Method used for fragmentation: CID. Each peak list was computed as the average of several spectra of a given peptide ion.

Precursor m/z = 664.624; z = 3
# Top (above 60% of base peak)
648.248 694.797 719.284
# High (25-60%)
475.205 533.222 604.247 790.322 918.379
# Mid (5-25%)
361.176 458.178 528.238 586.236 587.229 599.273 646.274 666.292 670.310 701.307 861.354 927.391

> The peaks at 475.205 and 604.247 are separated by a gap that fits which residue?
The separation is 129.042, consistent with glutamate (E) at residue mass 129.043.

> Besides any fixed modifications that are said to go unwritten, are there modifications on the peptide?
None to report.

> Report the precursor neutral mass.
1990.850 Da; that is (m/z − 1.00728) times 3.

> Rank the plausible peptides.
SSSNVEPPEFGAAADGDADR (prob. 99%)

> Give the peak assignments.
361.176 [y3], 533.222 [y5], 648.248 [y6], 719.284 [y7], 790.322 [y8], 861.354 [y9], 918.379 [y10], 646.274 [y13++], 694.797 [y14++], 475.205 [b5], 604.247 [b6], 701.307 [b7], 927.391 [b9], 458.178 [b5-NH3], 586.236 [b6-H2O], 587.229 [b6-NH3], 528.238 [int PPEFG], 599.273 [int PPEFGA]

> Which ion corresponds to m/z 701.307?
What appears at m/z 701.307 is b7, namely the first 7 residues (SSSNVEP), charge 1+.

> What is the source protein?
Phosphoglucomutase, cytoplasmic 1 (P93804), residues 286 to 305; number of other genes with the same peptide: 1.